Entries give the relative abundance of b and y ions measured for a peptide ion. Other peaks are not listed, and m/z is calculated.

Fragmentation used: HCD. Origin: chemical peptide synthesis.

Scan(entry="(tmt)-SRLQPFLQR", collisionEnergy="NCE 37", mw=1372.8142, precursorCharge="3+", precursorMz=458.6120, peaks={175.119: (68, "y1"), 237.155: (13, "b2++"), 303.178: (7, "y2"), 317.202: (10, "b1"), 330.695: (5, "y5++"), 357.727: (33, "b4++"), 406.253: (18, "b5++"), 416.262: (22, "y3"), 473.303: (3, "b2"), 479.787: (58, "b6++"), 529.317: (3, "y8++"), 536.329: (23, "b7++"), 563.330: (32, "y4"), 586.387: (23, "b3"), 600.359: (20, "b8++"), 660.383: (100, "y5"), 714.446: (7, "b4"), 788.441: (12, "y6"), 901.525: (12, "y7"), 958.567: (12, "b6")})

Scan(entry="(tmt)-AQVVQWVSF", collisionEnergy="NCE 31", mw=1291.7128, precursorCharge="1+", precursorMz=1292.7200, peaks={301.207: (10, "b1"), 429.266: (38, "b2"), 528.334: (60, "b3"), 627.403: (63, "b4"), 755.461: (100, "b5"), 941.541: (63, "b6"), 1040.609: (39, "b7"), 1127.641: (13, "b8")})

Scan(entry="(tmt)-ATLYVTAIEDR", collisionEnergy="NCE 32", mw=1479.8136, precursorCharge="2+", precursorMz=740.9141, peaks={175.119: (100, "y1"), 290.146: (48, "y2"), 301.207: (35, "b1"), 402.255: (34, "b2"), 419.188: (6, "y3"), 515.339: (41, "b3"), 532.273: (6, "y4"), 603.310: (7, "y5"), 678.402: (52, "b4"), 704.357: (10, "y6")})

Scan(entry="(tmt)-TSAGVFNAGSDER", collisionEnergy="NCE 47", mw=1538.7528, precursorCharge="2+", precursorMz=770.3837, peaks={175.119: (54, "y1"), 304.162: (100, "y2"), 331.218: (21, "b1"), 418.250: (21, "b2"), 419.188: (3, "y3"), 489.287: (16, "b3"), 546.308: (46, "b4"), 563.242: (2, "y5"), 634.279: (5, "y6"), 645.377: (33, "b5"), 748.322: (3, "y7"), 792.445: (9, "b6"), 895.390: (2, "y8"), 906.488: (5, "b7"), 1051.480: (2, "y10"), 1209.549: (2, "y12")})

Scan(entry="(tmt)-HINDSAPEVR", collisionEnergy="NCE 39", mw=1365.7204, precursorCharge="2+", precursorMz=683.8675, peaks={175.119: (59, "y1"), 274.187: (100, "y2"), 367.229: (80, "b1"), 398.711: (8, "b5++"), 434.230: (5, "b6++"), 480.313: (28, "b2"), 500.283: (17, "y4"), 547.277: (5, "b8++"), 571.320: (6, "y5"), 594.356: (8, "b3"), 658.352: (97, "y6"), 709.383: (56, "b4"), 773.379: (14, "y7"), 796.415: (21, "b5"), 867.452: (37, "b6"), 887.422: (33, "y8"), 1000.506: (37, "y9"), 1093.548: (26, "b8"), 1192.616: (15, "b9")})

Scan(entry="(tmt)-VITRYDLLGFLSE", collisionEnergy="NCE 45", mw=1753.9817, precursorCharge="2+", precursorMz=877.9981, peaks={148.060: (20, "y1"), 235.092: (28, "y2"), 329.239: (41, "b1"), 348.177: (1, "y3"), 442.323: (32, "b2"), 489.285: (100, "b6++"), 543.370: (15, "b3"), 545.827: (11, "b7++"), 602.369: (7, "b8++"), 630.879: (21, "b9++"), 699.471: (4, "b4"), 704.414: (4, "b10++"), 862.535: (2, "b5"), 977.562: (23, "b6"), 1090.646: (4, "b7"), 1260.751: (6, "b9")})

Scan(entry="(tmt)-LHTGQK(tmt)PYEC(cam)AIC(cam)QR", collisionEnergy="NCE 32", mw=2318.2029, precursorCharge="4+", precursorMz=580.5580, peaks={175.119: (20, "y1"), 240.660: (10, "b2++"), 288.650: (5, "y4++"), 291.184: (10, "b3++"), 303.178: (5, "y2"), 319.695: (5, "b4++"), 343.254: (10, "b1"), 375.238: (61, "b6+++"), 383.724: (20, "b5++"), 404.184: (2, "y6++"), 407.589: (7, "b7+++"), 461.943: (15, "b8+++"), 463.208: (41, "y3"), 480.313: (20, "b2"), 504.957: (22, "b9+++"), 558.301: (17, "b10+++"), 562.353: (100, "b6++"), 576.292: (73, "y4"), 581.980: (12, "b11+++"), 598.763: (20, "y9++"), 638.382: (5, "b4"), 647.329: (32, "y5"), 692.411: (7, "b8++"), 715.704: (5, "b14+++"), 756.932: (20, "b9++"), 777.392: (20, "y10++"), 807.360: (39, "y6"), 836.948: (5, "b10++"), 841.421: (10, "y11++"), 869.932: (15, "y12++"), 872.466: (12, "b11++"), 920.456: (5, "y13++"), 936.403: (22, "y7"), 1099.466: (10, "y8"), 1196.519: (29, "y9")})